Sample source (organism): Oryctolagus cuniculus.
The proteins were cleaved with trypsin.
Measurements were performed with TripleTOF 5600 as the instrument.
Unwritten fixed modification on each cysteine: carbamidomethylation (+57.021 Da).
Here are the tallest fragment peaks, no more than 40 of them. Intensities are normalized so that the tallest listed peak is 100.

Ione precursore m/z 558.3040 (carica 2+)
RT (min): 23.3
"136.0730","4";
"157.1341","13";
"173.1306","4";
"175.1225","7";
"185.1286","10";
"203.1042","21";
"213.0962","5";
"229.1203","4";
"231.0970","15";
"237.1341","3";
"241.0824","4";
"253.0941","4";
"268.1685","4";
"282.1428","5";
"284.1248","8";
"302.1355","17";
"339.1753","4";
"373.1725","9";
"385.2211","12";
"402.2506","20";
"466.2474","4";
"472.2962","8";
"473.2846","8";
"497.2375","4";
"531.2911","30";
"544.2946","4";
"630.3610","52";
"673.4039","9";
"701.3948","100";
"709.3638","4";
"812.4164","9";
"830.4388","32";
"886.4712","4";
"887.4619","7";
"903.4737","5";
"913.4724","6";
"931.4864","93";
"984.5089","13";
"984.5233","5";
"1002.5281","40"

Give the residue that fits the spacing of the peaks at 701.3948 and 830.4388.
Gap of 129.0440 observed, consistent with residue mass 129.0426 for glutamate (E).

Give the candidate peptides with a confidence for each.
IATEAVENIR (prob. 99%)

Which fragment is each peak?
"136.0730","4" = ?;
"157.1341","13" = a(2);
"173.1306","4" = ?;
"175.1225","7" = ?;
"185.1286","10" = b(2);
"203.1042","21" = int TE-CO;
"213.0962","5" = ?;
"229.1203","4" = int VE;
"231.0970","15" = int TE;
"237.1341","3" = ?;
"241.0824","4" = ?;
"253.0941","4" = ?;
"268.1685","4" = b(3)-H2O;
"282.1428","5" = ?;
"284.1248","8" = int ATE-H2O;
"302.1355","17" = int ATE;
"339.1753","4" = ?;
"373.1725","9" = int ATEA;
"385.2211","12" = y(3)-NH3;
"402.2506","20" = y(3);
"466.2474","4" = y(8)++;
"472.2962","8" = ?;
"473.2846","8" = ?;
"497.2375","4" = ?;
"531.2911","30" = y(4);
"544.2946","4" = ?;
"630.3610","52" = y(5);
"673.4039","9" = ?;
"701.3948","100" = y(6);
"709.3638","4" = ?;
"812.4164","9" = y(7)-H2O;
"830.4388","32" = y(7);
"886.4712","4" = ?;
"887.4619","7" = ?;
"903.4737","5" = ?;
"913.4724","6" = y(8)-H2O;
"931.4864","93" = y(8);
"984.5089","13" = y(9)-H2O;
"984.5233","5" = ?;
"1002.5281","40" = y(9)